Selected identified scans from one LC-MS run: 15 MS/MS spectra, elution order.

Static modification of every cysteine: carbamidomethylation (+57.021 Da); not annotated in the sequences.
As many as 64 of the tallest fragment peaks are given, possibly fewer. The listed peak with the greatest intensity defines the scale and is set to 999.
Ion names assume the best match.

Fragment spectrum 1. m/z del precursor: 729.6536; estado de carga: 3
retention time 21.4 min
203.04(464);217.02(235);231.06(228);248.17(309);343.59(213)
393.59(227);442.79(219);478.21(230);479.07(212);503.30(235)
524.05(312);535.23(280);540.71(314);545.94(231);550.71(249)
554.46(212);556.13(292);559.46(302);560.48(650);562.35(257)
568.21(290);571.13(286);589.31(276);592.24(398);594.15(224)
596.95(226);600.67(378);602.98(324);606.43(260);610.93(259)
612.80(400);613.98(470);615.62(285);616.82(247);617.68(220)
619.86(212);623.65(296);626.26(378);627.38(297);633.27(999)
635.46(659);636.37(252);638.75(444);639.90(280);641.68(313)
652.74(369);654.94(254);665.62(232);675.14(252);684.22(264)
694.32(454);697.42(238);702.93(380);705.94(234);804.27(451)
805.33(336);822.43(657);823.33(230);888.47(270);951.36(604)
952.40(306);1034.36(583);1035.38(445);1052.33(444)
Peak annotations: y2 +TK 248.17; y4 +TE 478.21; y6 +TD 694.32; y7 +Q 822.43; y8 +E 951.36; y9 +T 1052.33; y11++ +ET 641.68; b6 675.14; b7 +E 804.27; b9 +TE 1034.36; y2-NH3 231.06; b5-NH3 571.13; b10++ or y10-H2O++ 568.21; y7 13C 823.33; y8 13C 952.40; b9 13C 1035.38
Candidate: KTDENSETETTEQTDTETK, probability 0.99
Bonds covered: 10 of 18; Precursor neutral mass: 2185.939 Da

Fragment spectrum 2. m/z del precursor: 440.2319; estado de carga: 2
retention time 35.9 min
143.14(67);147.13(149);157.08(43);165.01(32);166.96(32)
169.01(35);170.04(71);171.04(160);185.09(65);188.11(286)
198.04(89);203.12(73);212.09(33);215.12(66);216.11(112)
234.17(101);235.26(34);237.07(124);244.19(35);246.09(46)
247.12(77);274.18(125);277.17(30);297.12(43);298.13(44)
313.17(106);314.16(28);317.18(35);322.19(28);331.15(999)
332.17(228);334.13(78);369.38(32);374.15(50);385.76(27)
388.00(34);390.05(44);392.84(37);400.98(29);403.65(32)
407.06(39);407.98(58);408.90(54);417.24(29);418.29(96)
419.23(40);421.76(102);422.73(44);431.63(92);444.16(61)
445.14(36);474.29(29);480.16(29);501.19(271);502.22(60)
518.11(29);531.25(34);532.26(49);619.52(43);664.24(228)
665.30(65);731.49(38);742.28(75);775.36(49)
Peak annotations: y1 +K 147.13; y2 +S 234.17; y3 +P 331.15; y5 +GI 501.19; y6 +Y 664.24; b2 +NT 216.11; y3-H2O 313.17; b2-H2O 198.04; b5-H2O 531.25; b5-NH3 532.26; a2 188.11; y5 13C 502.22; y6 13C 665.30
Candidate: NTYGIPSK, probability 0.99
Bonds covered: 5 of 7; Precursor neutral mass: 878.449 Da

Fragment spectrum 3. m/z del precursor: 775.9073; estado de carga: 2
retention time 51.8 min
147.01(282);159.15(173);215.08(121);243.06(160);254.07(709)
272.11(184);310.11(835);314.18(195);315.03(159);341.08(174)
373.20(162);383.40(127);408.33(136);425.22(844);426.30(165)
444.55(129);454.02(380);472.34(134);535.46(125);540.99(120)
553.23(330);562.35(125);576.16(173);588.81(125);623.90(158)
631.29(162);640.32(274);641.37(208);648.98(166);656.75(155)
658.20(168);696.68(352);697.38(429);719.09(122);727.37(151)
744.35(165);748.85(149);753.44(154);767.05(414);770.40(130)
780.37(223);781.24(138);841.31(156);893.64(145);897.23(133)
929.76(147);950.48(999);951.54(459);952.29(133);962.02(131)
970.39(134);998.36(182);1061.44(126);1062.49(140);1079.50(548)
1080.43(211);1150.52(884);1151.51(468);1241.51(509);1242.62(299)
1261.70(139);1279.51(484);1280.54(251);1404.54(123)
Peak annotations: y1 +K 147.01; y2 +Y 310.11; y3 +D 425.22; y4 +K 553.23; y6 +NI 780.37; y8 +GI 950.48; y9 +E 1079.50; y10 +A 1150.52; y11 +E 1279.51; y12++ +I 696.68; b2 +GT 159.15; b3 +I 272.11; b7 658.20; b10 +INI 998.36; b12 +KD 1241.51; b13 +Y 1404.54; y9-NH3 1062.49; b3-H2O 254.07; a4 373.20; y11++ or b7-H2O 640.32; precursor-H2O++ 767.05; y3 13C 426.30; y6 13C 781.24; y8 13C 951.54; y9 13C 1080.43; y10 13C 1151.51; b12 13C 1242.62; y11 13C 1280.54
Candidate: GTIEAEGINIKDYK, probability 0.99
Bonds covered: 11 of 13; Precursor neutral mass: 1549.800 Da

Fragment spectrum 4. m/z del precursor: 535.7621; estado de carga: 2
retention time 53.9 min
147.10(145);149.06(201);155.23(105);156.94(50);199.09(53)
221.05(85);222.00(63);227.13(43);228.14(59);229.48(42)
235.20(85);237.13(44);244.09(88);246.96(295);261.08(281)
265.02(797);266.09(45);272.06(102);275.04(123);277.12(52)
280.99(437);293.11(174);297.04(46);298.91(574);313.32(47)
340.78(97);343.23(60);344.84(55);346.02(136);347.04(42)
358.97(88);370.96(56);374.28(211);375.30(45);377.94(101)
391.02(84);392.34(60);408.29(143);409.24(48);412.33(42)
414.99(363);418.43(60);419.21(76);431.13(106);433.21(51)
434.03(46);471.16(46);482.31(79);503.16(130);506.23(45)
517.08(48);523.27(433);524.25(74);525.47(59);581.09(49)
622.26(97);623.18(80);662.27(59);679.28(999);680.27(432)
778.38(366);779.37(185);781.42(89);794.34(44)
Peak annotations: y1 +K 147.10; y2 +N 261.08; y3 +F 408.29; y4 +D 523.27; y5 +V 622.26; y6 +G 679.28; y7 +V 778.38; b2 +EY 293.11; y2-NH3 244.09; y4-NH3 506.23; y6-NH3 662.27; b2-H2O 275.04; b3-H2O 374.28; b4-H2O 431.13; a2 265.02; b3-H2O 13C 375.30; y3 13C 409.24; y4 13C 524.25; y6 13C 680.27; y7 13C 779.37
Candidate: EYVGVDFNK, probability 0.99
Bonds covered: 7 of 8; Precursor neutral mass: 1069.510 Da

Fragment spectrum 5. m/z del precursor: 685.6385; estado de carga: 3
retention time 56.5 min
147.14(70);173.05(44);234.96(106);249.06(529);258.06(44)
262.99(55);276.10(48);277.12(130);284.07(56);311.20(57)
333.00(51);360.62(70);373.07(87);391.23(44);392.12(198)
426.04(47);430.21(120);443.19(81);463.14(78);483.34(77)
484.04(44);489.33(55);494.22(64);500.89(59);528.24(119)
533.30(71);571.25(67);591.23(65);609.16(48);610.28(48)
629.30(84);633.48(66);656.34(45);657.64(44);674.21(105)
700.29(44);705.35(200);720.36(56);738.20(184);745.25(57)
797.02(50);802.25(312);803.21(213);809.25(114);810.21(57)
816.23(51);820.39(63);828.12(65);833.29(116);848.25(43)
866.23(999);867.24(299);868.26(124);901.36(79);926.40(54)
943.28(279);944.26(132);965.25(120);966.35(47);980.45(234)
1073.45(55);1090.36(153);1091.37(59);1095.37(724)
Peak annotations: y1 +K 147.14; y2 +E 276.10; y4 +M(+15.99)A 494.22; y5 +D 609.16; y6 +E 738.20; y7 +A 809.25; y8 +G 866.23; y9 +V 965.25; b2 +AT 173.05; b4 +EA 373.07; b6 +QQ 629.30; b7 +A 700.29; b10 +GAD 943.28; b11 +F 1090.36; y2-H2O 258.06; y5-H2O 591.23; y8-H2O 848.25; y10-NH3 1095.37; b3-H2O 284.07; b10-H2O++ 463.14; y16-NH3++ or y16-H2O++ 833.29; y8 13C 867.24; b10 13C 944.26; y9 13C 966.35; b11 13C 1091.37
Candidate: ATEAQQAGADFVGAEDM(+15.99)AEK, probability 0.99
Bonds covered: 13 of 19; Precursor neutral mass: 2053.894 Da

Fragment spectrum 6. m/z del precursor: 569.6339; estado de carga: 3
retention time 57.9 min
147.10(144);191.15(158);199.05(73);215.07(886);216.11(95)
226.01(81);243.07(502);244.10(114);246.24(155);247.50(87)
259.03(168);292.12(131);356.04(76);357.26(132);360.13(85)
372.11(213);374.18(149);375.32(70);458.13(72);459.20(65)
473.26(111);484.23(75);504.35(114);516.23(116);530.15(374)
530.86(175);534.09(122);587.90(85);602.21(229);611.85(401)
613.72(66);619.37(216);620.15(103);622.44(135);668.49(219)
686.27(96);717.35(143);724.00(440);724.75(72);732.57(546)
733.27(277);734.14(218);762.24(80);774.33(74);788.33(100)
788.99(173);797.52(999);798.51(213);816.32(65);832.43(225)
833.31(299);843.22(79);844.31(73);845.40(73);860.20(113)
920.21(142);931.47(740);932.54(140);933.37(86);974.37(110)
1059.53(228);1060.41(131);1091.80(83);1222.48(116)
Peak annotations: y1 +K 147.10; y2 +V 246.24; y3 +Q 374.18; y4 +V 473.26; y5 +E 602.21; y6 +D 717.35; y7 +D 832.43; y8 +V 931.47; y9 +K 1059.53; y9++ 530.15; y10 +Y 1222.48; y10++ 611.85; y11++ +L 668.49; y12++ +E 732.57; y13++ +E 797.52; b2 +IE 243.07; b3 +E 372.11; y12-H2O++ 724.00; y13-H2O++ 788.33; a2 215.07; y8 13C 932.54; y9 13C 1060.41
Candidate: IEELYKVDDEVQVK, probability 0.99
Bonds covered: 13 of 13; Precursor neutral mass: 1705.880 Da

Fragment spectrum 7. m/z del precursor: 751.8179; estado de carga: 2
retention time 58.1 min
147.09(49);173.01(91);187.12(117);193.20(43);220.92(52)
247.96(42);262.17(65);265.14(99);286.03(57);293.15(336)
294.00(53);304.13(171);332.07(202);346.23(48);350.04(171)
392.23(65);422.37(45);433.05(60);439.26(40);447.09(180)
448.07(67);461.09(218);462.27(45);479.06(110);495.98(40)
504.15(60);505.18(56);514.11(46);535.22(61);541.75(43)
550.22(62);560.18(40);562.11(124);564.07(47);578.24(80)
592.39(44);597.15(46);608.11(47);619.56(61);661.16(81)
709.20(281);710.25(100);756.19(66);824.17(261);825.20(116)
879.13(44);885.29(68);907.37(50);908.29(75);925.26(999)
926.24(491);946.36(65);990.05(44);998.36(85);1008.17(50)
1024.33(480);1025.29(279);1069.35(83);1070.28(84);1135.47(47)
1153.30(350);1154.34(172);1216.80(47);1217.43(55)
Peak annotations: y1 +K 147.09; y4 +NAD 447.09; y5 +D 562.11; y6 +F 709.20; y7 +D 824.17; y8 +T 925.26; y9 +V 1024.33; y10 +E 1153.30; b2 +EG 187.12; b3 +Y 350.04; b4 +E 479.06; b5 +V 578.24; y8-H2O 907.37; y8-NH3 908.29; y10-H2O 1135.47; b3-H2O 332.07; b4-H2O 461.09; b5-H2O 560.18; b6-H2O 661.16; a5 550.22; y4 13C 448.07; b4-H2O 13C 462.27; y6 13C 710.25; y7 13C 825.20; y8 13C 926.24; y9 13C 1025.29; y10 13C 1154.34
Candidate: EGYEVTDFDNADK, probability 0.99
Bonds covered: 9 of 12; Precursor neutral mass: 1501.621 Da

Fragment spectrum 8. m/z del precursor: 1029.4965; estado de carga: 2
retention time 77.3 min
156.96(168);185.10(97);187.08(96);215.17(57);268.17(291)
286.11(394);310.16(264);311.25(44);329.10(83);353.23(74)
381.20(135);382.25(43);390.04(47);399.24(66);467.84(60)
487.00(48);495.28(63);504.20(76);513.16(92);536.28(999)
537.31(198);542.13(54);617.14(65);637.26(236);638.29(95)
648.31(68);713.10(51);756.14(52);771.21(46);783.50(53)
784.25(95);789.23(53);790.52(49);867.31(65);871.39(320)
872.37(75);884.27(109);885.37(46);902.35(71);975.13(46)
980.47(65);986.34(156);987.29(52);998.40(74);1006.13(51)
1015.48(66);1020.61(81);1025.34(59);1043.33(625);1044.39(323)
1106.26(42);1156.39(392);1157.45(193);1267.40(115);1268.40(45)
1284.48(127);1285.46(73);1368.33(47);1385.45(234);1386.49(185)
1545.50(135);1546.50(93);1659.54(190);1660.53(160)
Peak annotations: y2 +YK 310.16; y4 +PE 536.28; y5 +T 637.26; y6 +F 784.25; y7 +S 871.39; y8 +D 986.34; y9 +G 1043.33; y10 +L 1156.39; y11 +Q 1284.48; y12 +T 1385.45; y13 +C 1545.50; y14 +N 1659.54; b2 +AL 185.10; b3 +T 286.11; b4 +I 399.24; b5 +N 513.16; b8 +CTQ 902.35; b9 +L 1015.48; y9-H2O 1025.34; y11-NH3 1267.40; b3-H2O 268.17; b4-H2O 381.20; b5-H2O 495.28; b7-H2O 756.14; b8-H2O 884.27; b9-NH3 998.40; a2 156.96; precursor-H2O++ 1020.61; b4-H2O 13C 382.25; y4 13C 537.31; y5 13C 638.29; y7 13C 872.37; y8 13C 987.29; y9 13C 1044.39; y10 13C 1157.45; y11-NH3 13C 1268.40; y11 13C 1285.46; y12 13C 1386.49; y13 13C 1546.50; y14 13C 1660.53
Candidate: ALTINCTQLGDSFTPEYK, probability 0.99
Bonds covered: 14 of 17; Precursor neutral mass: 2056.978 Da

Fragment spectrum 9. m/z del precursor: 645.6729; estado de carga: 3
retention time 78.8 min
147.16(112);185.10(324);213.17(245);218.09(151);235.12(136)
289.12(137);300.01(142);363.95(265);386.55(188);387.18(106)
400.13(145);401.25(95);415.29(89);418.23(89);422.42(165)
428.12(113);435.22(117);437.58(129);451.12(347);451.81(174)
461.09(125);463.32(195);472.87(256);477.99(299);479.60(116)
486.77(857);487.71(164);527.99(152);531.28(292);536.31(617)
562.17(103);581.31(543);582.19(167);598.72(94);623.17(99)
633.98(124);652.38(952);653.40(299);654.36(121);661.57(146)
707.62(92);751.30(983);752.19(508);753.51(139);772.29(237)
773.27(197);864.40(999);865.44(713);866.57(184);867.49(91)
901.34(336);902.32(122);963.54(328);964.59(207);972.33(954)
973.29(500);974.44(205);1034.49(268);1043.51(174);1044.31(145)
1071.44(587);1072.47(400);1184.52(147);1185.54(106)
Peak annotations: y1 +K 147.16; y2 +A 218.09; y3 +A 289.12; y4 +E 418.23; y5 +Y 581.31; y6 +A 652.38; y7 +V 751.30; y8 +L 864.40; y9 +V 963.54; y10 +A 1034.49; b4 531.28; b6 +LQ 772.29; b6++ 386.55; b7 +E 901.34; b7++ 451.12; b8 +A 972.33; b8++ 486.77; b9 +V 1071.44; b9++ 536.31; b10 +L 1184.52; y4-H2O 400.13; y6 13C 653.40; y7 13C 752.19; y8 13C 865.44; y9 13C 964.59; b8 13C 973.29; b9 13C 1072.47; b10 13C 1185.54
Candidate: MRQDLQEAVLVAYEAAK, probability 0.99
Bonds covered: 12 of 16; Precursor neutral mass: 1933.997 Da

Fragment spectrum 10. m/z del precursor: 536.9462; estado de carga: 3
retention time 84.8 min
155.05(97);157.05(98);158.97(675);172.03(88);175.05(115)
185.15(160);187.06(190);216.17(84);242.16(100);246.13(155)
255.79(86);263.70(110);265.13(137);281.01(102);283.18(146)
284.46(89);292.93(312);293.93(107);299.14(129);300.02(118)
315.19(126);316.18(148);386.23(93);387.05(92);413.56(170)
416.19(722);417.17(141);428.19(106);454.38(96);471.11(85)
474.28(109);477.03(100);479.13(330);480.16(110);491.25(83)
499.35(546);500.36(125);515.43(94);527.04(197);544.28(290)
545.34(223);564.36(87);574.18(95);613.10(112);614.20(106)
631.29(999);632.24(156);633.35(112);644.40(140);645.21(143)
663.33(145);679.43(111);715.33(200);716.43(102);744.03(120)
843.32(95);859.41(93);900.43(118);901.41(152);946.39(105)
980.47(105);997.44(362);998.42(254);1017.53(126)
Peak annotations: y1 +R 175.05; y2 +A 246.13; y4 +GL 416.19; y5 +Q 544.28; y6 +S 631.29; y6++ 316.18; y8 +DI 859.41; y9 +S 946.39; y10 +A 1017.53; b2 +SV 187.06; b4 +YE 479.13; b6 +IA 663.33; y1-H2O 157.05; a2 158.97; y4 13C 417.17; b4 13C 480.16; y6 13C 632.24
Candidate: SVYEIASDISQGLAR, probability 0.99
Bonds covered: 10 of 14; Precursor neutral mass: 1607.817 Da

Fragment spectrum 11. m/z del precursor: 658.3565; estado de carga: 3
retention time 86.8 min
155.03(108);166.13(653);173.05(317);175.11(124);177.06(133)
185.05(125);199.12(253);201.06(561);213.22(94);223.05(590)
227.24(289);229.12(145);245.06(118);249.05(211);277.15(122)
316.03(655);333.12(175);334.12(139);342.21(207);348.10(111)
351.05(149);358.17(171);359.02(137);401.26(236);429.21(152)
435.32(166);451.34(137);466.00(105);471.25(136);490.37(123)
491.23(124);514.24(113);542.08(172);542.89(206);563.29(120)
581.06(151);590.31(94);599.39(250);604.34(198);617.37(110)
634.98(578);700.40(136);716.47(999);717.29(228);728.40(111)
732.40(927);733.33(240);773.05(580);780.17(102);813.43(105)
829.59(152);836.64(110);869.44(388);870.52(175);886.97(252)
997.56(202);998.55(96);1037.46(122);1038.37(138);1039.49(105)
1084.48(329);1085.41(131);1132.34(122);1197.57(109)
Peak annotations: y1 +R 175.11; y3 +YL 451.34; y6 +PAI 732.40; y7 +H 869.44; y7++ 435.32; y8 +Q 997.56; y9 +S 1084.48; y9++ 542.89; y10 +L 1197.57; y10++ 599.39; y11++ +A 634.98; y12++ +Y 716.47; y13++ +L 773.05; y14++ +I 829.59; y15++ +D 886.97; b2 +AE 201.06; b3 +D 316.03; b4 +I 429.21; y5-H2O 617.37; a2 173.05; a5 514.24; y6 13C 733.33; y7 13C 870.52; y8 13C 998.55; y9 13C 1085.41
Candidate: AEDILYALSQHPAIYLR, probability 0.99
Bonds covered: 12 of 16; Precursor neutral mass: 1972.048 Da

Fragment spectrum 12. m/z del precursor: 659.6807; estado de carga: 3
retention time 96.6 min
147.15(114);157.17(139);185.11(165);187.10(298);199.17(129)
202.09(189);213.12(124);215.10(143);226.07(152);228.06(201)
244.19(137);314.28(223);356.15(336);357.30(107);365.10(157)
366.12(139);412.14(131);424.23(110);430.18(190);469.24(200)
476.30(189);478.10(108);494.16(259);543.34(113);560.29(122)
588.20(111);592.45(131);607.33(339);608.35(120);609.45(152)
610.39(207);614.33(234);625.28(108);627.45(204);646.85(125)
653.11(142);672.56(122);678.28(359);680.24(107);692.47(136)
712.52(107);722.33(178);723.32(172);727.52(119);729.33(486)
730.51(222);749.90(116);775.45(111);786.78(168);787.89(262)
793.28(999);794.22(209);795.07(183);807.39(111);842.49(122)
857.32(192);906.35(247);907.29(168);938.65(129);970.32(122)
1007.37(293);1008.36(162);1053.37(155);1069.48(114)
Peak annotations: y1 +K 147.15; y3 +M(+15.99)A 365.10; y4 +E 494.16; y5 +I 607.33; y6 +A 678.28; y7 +D 793.28; y8 +L 906.35; y9 +T 1007.37; b2 +LN 228.06; b3 +Q 356.15; b4 +I 469.24; b15++ 807.39; b7-H2O 722.33; b3 13C 357.30; y5 13C 608.35; y7 13C 794.22; y8 13C 907.29; y9 13C 1008.36
Candidate: LNQIGTITETLDAIEM(+15.99)AK, probability 0.99
Bonds covered: 11 of 17; Precursor neutral mass: 1976.020 Da

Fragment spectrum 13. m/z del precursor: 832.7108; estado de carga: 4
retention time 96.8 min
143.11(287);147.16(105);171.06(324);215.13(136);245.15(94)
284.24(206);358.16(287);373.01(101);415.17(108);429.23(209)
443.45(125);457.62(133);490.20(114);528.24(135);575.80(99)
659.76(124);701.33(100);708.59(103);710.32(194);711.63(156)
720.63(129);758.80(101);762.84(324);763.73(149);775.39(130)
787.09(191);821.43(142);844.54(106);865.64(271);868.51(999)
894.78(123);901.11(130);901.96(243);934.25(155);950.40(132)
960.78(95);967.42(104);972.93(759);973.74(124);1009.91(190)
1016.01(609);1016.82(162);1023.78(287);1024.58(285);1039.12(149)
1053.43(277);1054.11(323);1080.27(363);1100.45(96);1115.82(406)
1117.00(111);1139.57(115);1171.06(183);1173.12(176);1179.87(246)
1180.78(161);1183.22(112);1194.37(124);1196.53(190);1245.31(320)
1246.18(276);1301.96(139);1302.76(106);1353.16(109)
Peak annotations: y1 +K 147.16; y7++ 429.23; y11 1139.57; y12 +G 1196.53; y17++ 865.64; y20++ +GMK 1023.78; y21++ +L 1080.27; y21+++ 720.63; y22++ +A 1115.82; y23++ +Q 1179.87; y24++ +M 1245.31; y25++ +L 1301.96; y25+++ 868.51; y28+++ +DVV 972.93; y29+++ +E 1016.01; y30+++ +L 1053.43; b2 +AV 171.06; b3 +L 284.24; b5 +ED 528.24; b8-H2O 821.43; a2 143.11
Candidate: AVLEDVVLMQALGMKPVISHGGGPAINQLLEK, probability 0.99
Bonds covered: 15 of 31; Precursor neutral mass: 3326.814 Da

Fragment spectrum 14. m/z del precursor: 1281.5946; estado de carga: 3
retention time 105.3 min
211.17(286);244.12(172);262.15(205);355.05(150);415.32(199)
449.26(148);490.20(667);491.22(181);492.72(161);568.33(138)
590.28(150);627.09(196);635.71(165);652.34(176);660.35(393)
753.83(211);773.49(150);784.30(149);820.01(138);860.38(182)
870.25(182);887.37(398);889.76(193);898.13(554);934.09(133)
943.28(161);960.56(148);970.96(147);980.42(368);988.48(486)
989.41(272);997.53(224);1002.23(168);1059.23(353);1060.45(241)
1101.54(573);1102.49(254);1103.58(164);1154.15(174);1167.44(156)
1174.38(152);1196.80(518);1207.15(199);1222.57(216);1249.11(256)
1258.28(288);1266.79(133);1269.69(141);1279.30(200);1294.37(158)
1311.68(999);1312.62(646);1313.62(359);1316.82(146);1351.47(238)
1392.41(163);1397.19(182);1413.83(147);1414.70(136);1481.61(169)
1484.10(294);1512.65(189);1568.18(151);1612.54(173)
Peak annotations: y2 +SR 262.15; y4 +EV 490.20; y6 +AV 660.35; y7 +L 773.49; y8 +N 887.37; y9 +T 988.48; y10 +I 1101.54; y12 +PI 1311.68; b5 568.33; b7 +TD 784.30; b9 +QF 1059.23; b10 +Y 1222.57; b11 +E 1351.47; b15++ 898.13; b21++ 1266.79; y2-H2O 244.12; b20-H2O++ 1207.15; y4 13C 491.22; y9 13C 989.41; y10 13C 1102.49; y12 13C 1312.62
Candidate: HTIDTTDQFYEEENAFMDENTPIITNLAVEVSR, probability 0.99
Bonds covered: 14 of 32; Precursor neutral mass: 3841.762 Da

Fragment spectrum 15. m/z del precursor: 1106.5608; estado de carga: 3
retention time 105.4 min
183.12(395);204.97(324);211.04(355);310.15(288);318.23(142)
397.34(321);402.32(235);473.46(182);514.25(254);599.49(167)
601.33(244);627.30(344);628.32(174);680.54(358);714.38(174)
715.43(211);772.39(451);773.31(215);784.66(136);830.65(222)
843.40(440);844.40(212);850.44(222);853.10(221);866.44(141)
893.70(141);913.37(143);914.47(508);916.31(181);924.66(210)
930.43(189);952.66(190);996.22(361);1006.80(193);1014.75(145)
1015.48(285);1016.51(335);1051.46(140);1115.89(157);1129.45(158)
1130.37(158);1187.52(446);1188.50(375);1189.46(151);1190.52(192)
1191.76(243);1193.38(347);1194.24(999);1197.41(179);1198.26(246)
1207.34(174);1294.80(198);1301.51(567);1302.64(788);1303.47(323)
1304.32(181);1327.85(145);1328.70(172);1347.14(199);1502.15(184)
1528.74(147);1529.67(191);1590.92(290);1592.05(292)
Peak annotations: y4 402.32; y7 +ELA 715.43; y8 +G 772.39; y9 +A 843.40; y10 +A 914.47; y11 +T 1015.48; y13 +GD 1187.52; y14 +N 1301.51; y16 +NI 1528.74; y25++ 1197.41; y27++ +PI 1302.64; b2 +GF 204.97; b3 +I 318.23; b6 +PIV 627.30; b7 +S 714.38; b19++ 952.66; b32++ 1529.67; b6 13C 628.32; y8 13C 773.31; y9 13C 844.40; y13 13C 1188.50
Candidate: GFIPIVSPIGSDGQGNSYNINGDTAAGELAAALK, probability 0.90
Bonds covered: 16 of 33; Precursor neutral mass: 3316.661 Da

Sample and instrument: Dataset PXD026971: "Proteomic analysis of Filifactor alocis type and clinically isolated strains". The sample comes from Filifactor alocis. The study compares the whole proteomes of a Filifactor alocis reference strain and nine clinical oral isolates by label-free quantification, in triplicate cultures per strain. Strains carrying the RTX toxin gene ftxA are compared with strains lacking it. For digestion, trypsin was used. Acquisition: HCD on Orbitrap Fusion. The fragment scans are low resolution (about ±0.5 m/z).